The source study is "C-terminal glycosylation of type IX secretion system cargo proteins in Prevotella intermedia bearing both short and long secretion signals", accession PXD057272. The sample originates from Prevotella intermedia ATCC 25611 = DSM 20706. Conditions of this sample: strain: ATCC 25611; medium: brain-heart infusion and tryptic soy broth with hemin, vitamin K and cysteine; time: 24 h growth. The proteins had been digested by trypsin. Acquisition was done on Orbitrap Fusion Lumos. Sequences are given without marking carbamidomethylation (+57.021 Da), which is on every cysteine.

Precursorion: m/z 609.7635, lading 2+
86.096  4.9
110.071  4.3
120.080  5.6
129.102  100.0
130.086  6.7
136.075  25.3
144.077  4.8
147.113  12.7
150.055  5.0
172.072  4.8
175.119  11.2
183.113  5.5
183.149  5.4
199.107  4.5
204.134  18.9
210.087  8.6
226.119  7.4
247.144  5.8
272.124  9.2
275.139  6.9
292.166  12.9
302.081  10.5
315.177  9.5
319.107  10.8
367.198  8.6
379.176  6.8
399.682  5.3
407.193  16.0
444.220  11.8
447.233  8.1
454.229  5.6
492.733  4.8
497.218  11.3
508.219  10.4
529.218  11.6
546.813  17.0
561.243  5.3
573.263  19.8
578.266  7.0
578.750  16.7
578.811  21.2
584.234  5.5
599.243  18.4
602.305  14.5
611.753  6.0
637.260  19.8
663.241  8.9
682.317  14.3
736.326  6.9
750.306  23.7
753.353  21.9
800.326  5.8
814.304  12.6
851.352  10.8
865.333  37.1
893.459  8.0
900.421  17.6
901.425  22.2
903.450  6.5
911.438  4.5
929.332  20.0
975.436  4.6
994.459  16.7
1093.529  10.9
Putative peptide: NGM[Oxidation]FANNSYGK
Assignment confidence: 99%
PTMs: oxidation on M3; Molecular formula: C51H75N15O18S; Backbone bonds with an ion: 8 of 10; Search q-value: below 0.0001; Order not fixed by the main ion series: N1-G2
Labelled peaks:
86.096  4.9 "unknown"
110.071  4.3 "unknown"
120.080  5.6 "imm. F"
129.102  100.0 "y1-H2O"
130.086  6.7 "y1-NH3"
136.075  25.3 "imm. Y"
144.077  4.8 "a2"
147.113  12.7 "y1"
150.055  5.0 "unknown"
172.072  4.8 "b2"
175.119  11.2 "unknown"
183.113  5.5 "unknown"
183.149  5.4 "unknown"
199.107  4.5 "unknown"
204.134  18.9 "y2"
210.087  8.6 "unknown"
226.119  7.4 "unknown"
247.144  5.8 "unknown"
272.124  9.2 "unknown"
275.139  6.9 "unknown"
292.166  12.9 "unknown"
302.081  10.5 "b3-NH3"
315.177  9.5 "unknown"
319.107  10.8 "b3"
367.198  8.6 "y3"
379.176  6.8 "unknown"
399.682  5.3 "unknown"
407.193  16.0 "unknown"
444.220  11.8 "unknown"
447.233  8.1 "unknown"
454.229  5.6 "y4"
492.733  4.8 "unknown"
497.218  11.3 "unknown"
508.219  10.4 "unknown"
529.218  11.6 "unknown"
546.813  17.0 "unknown"
561.243  5.3 "unknown"
573.263  19.8 "unknown"
578.266  7.0 "unknown"
578.750  16.7 "unknown"
578.811  21.2 "unknown"
584.234  5.5 "unknown"
599.243  18.4 "unknown"
602.305  14.5 "unknown"
611.753  6.0 "unknown"
637.260  19.8 "unknown"
663.241  8.9 "unknown"
682.317  14.3 "y6"
736.326  6.9 "y7-NH3"
750.306  23.7 "unknown"
753.353  21.9 "y7"
800.326  5.8 "unknown"
814.304  12.6 "unknown"
851.352  10.8 "unknown"
865.333  37.1 "unknown"
893.459  8.0 "unknown"
900.421  17.6 "y8"
901.425  22.2 "unknown"
903.450  6.5 "unknown"
911.438  4.5 "unknown"
929.332  20.0 "unknown"
975.436  4.6 "unknown"
994.459  16.7 "unknown"
1093.529  10.9 "unknown"